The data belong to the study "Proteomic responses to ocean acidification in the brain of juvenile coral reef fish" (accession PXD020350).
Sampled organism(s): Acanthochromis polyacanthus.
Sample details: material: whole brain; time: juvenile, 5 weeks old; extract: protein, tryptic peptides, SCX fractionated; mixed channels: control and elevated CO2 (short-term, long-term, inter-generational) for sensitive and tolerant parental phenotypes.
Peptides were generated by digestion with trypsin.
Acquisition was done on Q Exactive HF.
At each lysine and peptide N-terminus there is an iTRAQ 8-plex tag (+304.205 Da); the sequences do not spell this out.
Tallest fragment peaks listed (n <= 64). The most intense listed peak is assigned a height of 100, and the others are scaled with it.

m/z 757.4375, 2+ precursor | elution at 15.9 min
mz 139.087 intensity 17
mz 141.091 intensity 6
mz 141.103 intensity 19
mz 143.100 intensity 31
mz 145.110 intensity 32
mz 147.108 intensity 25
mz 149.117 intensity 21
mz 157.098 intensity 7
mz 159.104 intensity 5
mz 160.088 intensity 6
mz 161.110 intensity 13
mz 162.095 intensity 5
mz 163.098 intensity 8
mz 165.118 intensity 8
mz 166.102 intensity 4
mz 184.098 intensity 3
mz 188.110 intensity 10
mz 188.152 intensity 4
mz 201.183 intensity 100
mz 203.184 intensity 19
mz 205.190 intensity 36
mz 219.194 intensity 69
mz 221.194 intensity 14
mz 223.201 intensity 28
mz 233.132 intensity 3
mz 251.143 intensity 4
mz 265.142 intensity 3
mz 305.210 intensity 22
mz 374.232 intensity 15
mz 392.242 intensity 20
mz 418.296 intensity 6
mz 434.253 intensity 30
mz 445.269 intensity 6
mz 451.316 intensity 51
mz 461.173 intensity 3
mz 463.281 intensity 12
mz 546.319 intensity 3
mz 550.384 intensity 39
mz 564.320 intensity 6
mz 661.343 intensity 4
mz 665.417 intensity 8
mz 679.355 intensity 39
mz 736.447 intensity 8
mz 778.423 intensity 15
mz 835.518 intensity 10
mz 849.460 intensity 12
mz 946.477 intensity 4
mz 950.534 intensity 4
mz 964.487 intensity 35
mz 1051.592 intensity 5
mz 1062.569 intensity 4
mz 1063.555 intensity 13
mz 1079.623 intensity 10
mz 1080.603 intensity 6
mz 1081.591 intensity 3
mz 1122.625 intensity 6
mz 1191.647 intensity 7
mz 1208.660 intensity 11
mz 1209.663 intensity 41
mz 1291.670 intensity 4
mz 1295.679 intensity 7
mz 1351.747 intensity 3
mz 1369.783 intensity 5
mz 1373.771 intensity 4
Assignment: SATDVADVK
How sure: 99%
Modifications: only the fixed ones
Molecular formula: C51[13C]14H112N16[15N]2O22
Theoretical neutral mass: 1512.8609 Da
Intensity explained: 32%
Backbone bonds with an ion: 7 of 8
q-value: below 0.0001
From protein: Microtubule-associated protein 1Aa (A0A3Q1ES06)
Position in protein: 991-999
Observed mass: 1512.860 Da
Peak assignments: 305.210 (cleaved tag) | 392.242 (b1) | 445.269 (b2-H2O) | 451.316 (y1) | 463.281 (b2) | 546.319 (b3-H2O) | 550.384 (y2) | 661.343 (b4-H2O) | 665.417 (y3) | 679.355 (b4) | 736.447 (y4) | 778.423 (b5) | 835.518 (y5) | 849.460 (b6) | 946.477 (b7-H2O) | 964.487 (b7) | 1051.592 (y7) | 1063.555 (b8) | 1122.625 (y8)